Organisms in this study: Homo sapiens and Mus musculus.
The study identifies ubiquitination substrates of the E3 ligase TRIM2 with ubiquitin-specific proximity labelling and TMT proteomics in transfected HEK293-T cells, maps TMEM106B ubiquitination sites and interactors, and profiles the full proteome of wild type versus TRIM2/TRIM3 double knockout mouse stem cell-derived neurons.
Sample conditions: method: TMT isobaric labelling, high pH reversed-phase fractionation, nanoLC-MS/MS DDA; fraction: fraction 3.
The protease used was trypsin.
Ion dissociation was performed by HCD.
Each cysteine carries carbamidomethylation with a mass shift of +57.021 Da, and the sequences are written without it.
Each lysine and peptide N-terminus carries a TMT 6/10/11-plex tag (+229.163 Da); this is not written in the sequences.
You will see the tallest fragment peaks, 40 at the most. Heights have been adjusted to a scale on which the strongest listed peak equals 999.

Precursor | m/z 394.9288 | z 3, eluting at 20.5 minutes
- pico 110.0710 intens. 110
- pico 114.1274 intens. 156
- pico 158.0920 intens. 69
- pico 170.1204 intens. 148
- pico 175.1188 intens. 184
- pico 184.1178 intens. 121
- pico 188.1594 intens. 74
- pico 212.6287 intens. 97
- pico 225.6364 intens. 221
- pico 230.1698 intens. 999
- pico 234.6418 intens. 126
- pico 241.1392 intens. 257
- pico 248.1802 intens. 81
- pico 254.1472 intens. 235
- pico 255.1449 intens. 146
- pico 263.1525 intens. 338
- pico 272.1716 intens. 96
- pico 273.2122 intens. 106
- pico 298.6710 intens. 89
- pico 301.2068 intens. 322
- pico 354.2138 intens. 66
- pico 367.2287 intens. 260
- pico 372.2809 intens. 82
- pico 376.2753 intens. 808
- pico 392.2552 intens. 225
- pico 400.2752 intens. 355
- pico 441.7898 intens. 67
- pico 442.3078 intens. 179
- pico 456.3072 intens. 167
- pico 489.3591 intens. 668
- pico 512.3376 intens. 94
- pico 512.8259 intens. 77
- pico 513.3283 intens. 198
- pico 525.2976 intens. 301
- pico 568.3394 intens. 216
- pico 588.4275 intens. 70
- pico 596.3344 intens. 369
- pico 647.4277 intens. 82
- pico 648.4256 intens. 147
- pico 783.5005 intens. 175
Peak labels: 175.1188 is y1, 272.1716 is y2, 783.5005 is y5, 392.2552 is y5++, 441.7898 is y6++, 301.2068 is b1, 400.2752 is b2, 456.3072 is b5++, 158.0920 is y1-NH3, 255.1449 is y2-NH3, 273.2122 is a1, 372.2809 is a2, 254.1472 is internal-VPG, 512.3376 is internal-PGK, 230.1698 is cleaved tag
Proposed peptides:
  AVPGKPR	90%
Elemental formula: C48[13C]8H97N13[15N]2O12; Theoretical neutral mass: 1181.7650 Da; Matched intensity: 39%